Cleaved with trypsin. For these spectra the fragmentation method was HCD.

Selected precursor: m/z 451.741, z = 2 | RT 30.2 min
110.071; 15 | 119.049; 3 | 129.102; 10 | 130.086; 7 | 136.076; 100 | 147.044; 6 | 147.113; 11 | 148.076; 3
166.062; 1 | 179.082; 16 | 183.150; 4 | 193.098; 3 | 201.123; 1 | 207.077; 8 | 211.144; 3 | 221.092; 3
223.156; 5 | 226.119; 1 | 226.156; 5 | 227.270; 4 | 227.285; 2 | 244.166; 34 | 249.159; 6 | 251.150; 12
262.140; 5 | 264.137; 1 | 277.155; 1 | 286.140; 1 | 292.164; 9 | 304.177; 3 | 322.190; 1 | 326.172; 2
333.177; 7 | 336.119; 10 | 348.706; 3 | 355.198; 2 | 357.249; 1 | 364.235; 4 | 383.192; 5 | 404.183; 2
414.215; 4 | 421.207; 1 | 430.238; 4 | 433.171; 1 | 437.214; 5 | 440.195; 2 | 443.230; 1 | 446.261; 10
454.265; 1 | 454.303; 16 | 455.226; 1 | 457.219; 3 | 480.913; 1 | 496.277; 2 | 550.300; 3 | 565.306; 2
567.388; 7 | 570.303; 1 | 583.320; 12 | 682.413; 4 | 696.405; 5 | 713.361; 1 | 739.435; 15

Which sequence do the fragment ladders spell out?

The precursor's neutral mass is 901.467 Da, given m/z 451.741 and charge 2+.

Series: y; read from: C-terminus; start: water plus a proton (19.018):
y1 147.113: +128.095 = K
y2 262.140: +115.027 = D
y3 333.177: +71.037 = A
y4 446.261: +113.084 = L/I
y5 583.320: +137.059 = H
y6 696.405: +113.085 = L/I
Beyond the last y ion, up to the whole peptide (MH+): 206.07 = Y with the terminal +43.01

b series, read from the N-terminus, starting from a proton (1.007):
b1 207.077: +206.070 = Y with the terminal +43.01
b3 457.219: +250.142 = possibly H + L/I
b4 570.303: +113.084 = L/I
Delta mass, final b ion to full peptide (MH+ minus water): 314.16 = possibly K + W

This spectrum was matched to [Carbamyl]-YLHLADK, which has a computed mass of 901.466 Da. Note that the steps do not separate L from I.

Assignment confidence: probable, 85%
Labelled peaks: immonium H (110.071), y1-H2O (129.102), y1-NH3 (130.086), immonium Y (136.076), y1 (147.113), a1 (179.082), b1 (207.077), LH-CO internal (223.156), LH internal (251.150), y2 (262.140), y5++ (292.164), HLA internal (322.190), y3 (333.177), y6++ (348.706), LHL internal (364.235), HLAD internal (437.214), precursor-NH3++ (443.230), y4 (446.261), b3 (457.219), y5-H2O (565.306), b4 (570.303), y5 (583.320), y6 (696.405)